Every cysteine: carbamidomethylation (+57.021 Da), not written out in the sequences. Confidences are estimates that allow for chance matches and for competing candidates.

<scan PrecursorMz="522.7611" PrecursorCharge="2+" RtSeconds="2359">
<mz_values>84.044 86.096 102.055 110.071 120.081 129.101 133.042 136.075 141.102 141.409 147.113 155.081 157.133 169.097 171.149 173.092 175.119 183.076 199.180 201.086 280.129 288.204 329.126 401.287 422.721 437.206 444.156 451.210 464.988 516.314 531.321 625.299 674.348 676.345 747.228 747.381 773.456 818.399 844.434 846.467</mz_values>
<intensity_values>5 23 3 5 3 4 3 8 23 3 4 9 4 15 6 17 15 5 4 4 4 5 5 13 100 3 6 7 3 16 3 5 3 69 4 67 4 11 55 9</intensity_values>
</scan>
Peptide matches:
- EAPACDILR	very high
Precursor mass error: +0.6 ppm
Intensity explained: 81%
Bonds covered: 7 of 8
From protein: Vacuolar protein sorting-associated protein 35 (TGME49_242660, A0A125YH52)
Residues: 118-126
Residues whose order the peaks leave open: E1-A2
Fragment assignments: 84.044: E-18 immonium | 86.096: L/I immonium | 102.055: a1 | 133.042: C(cam) immonium | 141.102: AP-28 internal | 169.097: AP internal | 173.092: a2 | 175.119: y1 | 183.076: b2-18 | 201.086: b2 | 280.129: b3-18 | 288.204: y2 | 329.126: PAC internal | 401.287: y3 | 422.721: y7^2+ | 444.156: PACD internal | 516.314: y4 | 676.345: y5 | 747.381: y6 | 844.434: y7

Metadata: Source organism: Toxoplasma gondii ME49. Recorded for this sample: strain: ME49; extract: in-gel tryptic digest. The protease used was trypsin. Note that the instrument was Orbitrap Eclipse.